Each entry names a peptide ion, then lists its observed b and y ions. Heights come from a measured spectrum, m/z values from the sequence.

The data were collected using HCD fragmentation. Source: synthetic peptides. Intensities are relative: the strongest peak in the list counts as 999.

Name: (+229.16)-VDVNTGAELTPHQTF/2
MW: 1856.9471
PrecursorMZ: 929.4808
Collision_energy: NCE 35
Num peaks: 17
166.086 130 y1
329.239 160 b1
395.193 60 y3
444.266 609 b2
532.251 250 y4
543.334 240 b3
629.304 380 y5
657.377 300 b4
732.388 220 b12 2+
758.425 270 b5
796.418 80 b13 2+
815.446 290 b6
846.941 50 b14 2+
886.483 450 b7
1015.526 999 b8
1128.610 529 b9
1229.657 569 b10

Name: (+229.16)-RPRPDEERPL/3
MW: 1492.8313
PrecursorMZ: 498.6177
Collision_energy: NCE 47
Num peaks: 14
229.155 999 y2
320.216 100 b3 2+
368.743 90 b4 2+
385.256 180 y3
386.271 170 b1
426.256 450 b5 2+
483.324 140 b2
490.777 130 b6 2+
514.298 320 y4
554.791 300 y9 2+
555.299 519 b7 2+
643.341 420 y5
758.368 170 y6
855.421 420 y7

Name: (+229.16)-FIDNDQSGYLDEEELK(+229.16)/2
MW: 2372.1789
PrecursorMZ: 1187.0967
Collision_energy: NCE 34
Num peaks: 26
376.276 769 y1
377.239 559 b1
489.360 480 y2
490.323 360 b2
605.350 999 b3
618.402 270 y3
719.393 130 b4
747.445 250 y4
834.419 819 b5
876.488 539 y5
962.478 240 b6
991.515 280 y6
1049.510 170 b7
1104.599 210 y7
1106.532 80 b8
1267.662 80 y8
1269.595 160 b9
1324.683 220 y9
1382.679 120 b10
1411.715 200 y10
1497.706 250 b11
1539.774 170 y11
1626.749 50 b12
1755.791 60 b13
1768.844 90 y13
1884.834 40 b14

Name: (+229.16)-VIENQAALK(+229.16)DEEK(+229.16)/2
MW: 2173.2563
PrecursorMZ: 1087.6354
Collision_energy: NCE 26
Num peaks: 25
329.239 250 b1
376.276 549 y1
442.323 310 b2
505.318 220 y2
571.365 290 b3
634.361 999 y3
713.445 130 b9 2+
749.388 290 y4
770.959 509 b10 2+
802.456 390 y10 2+
813.467 320 b5
884.504 330 b6
900.001 250 b12 2+
923.520 430 y12 2+
955.541 140 b7
1068.625 350 b8
1106.646 280 y5
1219.730 210 y6
1290.767 230 y7
1361.804 340 y8
1425.883 240 b9
1540.910 589 b10
1603.906 150 y10
1669.953 220 b11
1798.995 140 b12

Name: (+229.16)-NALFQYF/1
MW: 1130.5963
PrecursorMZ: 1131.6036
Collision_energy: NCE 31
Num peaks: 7
166.086 20 y1
344.213 290 b1
415.250 769 b2
528.334 999 b3
675.403 769 b4
803.461 869 b5
966.525 250 b6